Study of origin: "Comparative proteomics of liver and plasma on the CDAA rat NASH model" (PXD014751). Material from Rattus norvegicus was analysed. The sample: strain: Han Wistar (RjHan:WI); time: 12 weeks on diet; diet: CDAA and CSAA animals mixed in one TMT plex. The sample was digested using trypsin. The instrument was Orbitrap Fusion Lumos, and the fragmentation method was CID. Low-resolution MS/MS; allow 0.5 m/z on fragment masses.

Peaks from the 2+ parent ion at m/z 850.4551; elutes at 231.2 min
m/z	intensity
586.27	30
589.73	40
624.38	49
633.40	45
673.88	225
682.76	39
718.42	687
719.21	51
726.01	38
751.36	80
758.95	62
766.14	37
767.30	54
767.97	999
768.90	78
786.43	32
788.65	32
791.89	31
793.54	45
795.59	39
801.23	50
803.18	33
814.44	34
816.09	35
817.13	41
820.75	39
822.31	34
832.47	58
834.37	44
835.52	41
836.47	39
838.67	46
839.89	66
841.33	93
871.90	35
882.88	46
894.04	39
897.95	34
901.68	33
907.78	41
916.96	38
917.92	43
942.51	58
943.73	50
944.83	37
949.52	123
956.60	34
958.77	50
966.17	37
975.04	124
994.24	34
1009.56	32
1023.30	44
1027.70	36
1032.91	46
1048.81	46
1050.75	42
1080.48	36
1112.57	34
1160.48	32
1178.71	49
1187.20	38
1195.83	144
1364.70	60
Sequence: (tmt)-YASLEGVTQSVAVF
Probability correct: 80%
Observed mass: 1698.896 Da
Assigned peaks:
- 751.36: y7
- 793.54: b5
- 841.33: precursor-H2O++
- 949.52: b7
- 1178.71: b9
- 1364.70: b11